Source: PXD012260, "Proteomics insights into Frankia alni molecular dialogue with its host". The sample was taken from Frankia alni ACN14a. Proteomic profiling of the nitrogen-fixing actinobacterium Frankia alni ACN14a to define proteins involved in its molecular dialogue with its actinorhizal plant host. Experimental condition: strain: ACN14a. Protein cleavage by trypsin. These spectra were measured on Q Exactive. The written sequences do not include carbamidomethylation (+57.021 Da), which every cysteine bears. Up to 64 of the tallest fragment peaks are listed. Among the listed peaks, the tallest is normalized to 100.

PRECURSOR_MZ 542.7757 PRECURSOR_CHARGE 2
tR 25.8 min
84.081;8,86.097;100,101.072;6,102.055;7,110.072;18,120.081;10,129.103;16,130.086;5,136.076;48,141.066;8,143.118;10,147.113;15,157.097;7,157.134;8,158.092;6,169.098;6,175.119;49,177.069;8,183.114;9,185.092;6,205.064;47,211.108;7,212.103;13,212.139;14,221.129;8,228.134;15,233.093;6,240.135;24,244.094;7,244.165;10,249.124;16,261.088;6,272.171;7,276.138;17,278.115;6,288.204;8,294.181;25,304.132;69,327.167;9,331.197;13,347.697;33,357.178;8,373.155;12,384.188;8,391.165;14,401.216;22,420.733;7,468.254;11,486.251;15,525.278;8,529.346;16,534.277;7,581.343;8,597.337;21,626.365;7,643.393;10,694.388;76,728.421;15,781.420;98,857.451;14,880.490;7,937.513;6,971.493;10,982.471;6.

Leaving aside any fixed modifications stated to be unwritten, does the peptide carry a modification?
Yes, it bears oxidation on M1.

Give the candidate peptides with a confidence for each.
M(ox)GVSPPVPER, 0.99

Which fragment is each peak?
E immonium 102.055, GV-CO internal 129.103, b2-CH4SO 141.066, GV internal 157.097, y1-NH3 158.092, y1 175.119, a2 177.069, SP internal 185.092, b2 205.064, b3-CH4SO 240.135, a3 276.138, PPV internal 294.181, b3 304.132, b4-CH4SO 327.167, y6 2+ 347.697, b4-H2O 373.155, y3-NH3 384.188, b4 391.165, y3 401.216, y5 597.337, y6 694.388, y7 781.420, y8 880.490, y9 937.513
Likely also present: INEFLHSPK [z=2] - y1 147.113, b2 228.134, y2 244.165, y3 331.197, b3 357.178, y4 468.254, y5 581.343, y7 857.451, y8 971.493